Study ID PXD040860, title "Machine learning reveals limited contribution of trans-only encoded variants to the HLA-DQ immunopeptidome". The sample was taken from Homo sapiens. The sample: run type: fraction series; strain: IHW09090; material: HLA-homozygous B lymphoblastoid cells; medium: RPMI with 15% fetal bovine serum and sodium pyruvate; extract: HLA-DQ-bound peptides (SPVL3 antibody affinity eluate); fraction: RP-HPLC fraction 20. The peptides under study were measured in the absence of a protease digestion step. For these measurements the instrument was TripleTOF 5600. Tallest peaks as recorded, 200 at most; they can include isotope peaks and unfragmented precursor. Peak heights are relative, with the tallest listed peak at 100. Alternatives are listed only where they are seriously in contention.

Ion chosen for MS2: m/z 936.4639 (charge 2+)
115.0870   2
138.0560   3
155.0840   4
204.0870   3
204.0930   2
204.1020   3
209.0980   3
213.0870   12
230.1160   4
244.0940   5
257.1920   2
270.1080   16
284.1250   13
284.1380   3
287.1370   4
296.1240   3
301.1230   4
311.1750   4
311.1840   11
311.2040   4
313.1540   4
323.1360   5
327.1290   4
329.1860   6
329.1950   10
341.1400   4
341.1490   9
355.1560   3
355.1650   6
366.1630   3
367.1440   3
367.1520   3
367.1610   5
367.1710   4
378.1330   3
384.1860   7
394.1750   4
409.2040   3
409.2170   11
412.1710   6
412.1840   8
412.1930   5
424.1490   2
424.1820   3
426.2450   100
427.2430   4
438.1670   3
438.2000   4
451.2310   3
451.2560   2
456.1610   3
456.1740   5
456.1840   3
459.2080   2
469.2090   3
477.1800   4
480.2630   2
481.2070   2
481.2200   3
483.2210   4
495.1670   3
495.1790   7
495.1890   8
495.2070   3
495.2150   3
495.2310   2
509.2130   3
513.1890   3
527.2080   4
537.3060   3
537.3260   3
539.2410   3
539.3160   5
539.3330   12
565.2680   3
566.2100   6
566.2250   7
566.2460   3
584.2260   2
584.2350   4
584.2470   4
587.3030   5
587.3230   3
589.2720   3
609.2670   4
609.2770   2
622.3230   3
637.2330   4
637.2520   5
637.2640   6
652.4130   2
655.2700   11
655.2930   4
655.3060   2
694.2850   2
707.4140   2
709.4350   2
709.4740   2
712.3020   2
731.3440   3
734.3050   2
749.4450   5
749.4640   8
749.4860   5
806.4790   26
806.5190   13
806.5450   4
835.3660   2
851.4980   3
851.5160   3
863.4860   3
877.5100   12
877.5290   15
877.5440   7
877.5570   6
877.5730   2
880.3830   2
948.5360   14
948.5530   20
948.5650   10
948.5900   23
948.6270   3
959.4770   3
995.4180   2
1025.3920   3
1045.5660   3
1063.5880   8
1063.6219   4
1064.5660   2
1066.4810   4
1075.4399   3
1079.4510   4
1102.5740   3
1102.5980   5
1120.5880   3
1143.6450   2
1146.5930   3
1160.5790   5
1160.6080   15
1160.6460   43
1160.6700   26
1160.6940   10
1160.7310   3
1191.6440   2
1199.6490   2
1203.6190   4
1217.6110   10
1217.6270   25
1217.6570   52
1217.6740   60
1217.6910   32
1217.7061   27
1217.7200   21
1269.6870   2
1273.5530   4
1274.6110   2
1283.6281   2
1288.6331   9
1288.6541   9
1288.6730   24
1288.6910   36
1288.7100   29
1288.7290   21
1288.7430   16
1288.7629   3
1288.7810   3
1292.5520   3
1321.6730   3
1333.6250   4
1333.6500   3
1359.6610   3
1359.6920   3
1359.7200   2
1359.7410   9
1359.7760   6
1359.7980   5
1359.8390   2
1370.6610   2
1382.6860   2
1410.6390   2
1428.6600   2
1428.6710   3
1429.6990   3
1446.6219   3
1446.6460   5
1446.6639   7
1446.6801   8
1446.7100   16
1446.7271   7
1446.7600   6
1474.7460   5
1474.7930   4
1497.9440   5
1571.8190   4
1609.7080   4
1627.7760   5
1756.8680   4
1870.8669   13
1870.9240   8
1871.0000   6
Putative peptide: GDAGPDAAGPDAAGPLLPGRP
Estimated confidence: high
Mods: none; Monoisotopic mass: 1870.9173 Da; Matched intensity: 33%; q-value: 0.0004; Measured neutral mass: 1870.913 Da; Order taken from the database: G1-A3, G19-R20
What each peak is:
244.09: b_3
270.11: int. GPD
284.13: int. PDA
311.18: y_3-H2O
329.20: y_3
341.15: int. DAGP
355.17: int. PDAA
409.22: y_4-NH3
412.18: int. PDAAG
426.25: y_4
495.18: b_6-H2O
513.19: b_6
539.33: y_5
566.23: b_7-H2O
584.24: b_7
637.25: b_8-H2O
652.41: y_6
655.27: b_8
694.29: b_9-H2O
712.30: b_9
749.46: y_7
806.48: y_8
877.53: y_9
948.57: y_10
995.42: b_12
1045.57: y_11-H2O
1063.59: y_11
1160.65: y_12
1199.65: y_13-H2O
1217.66: y_13
1288.71: y_14
1333.63: b_16
1359.74: y_15
1428.67: b_17-H2O
1446.68: b_17
1474.75: y_16
1571.82: y_17
1756.87: b_20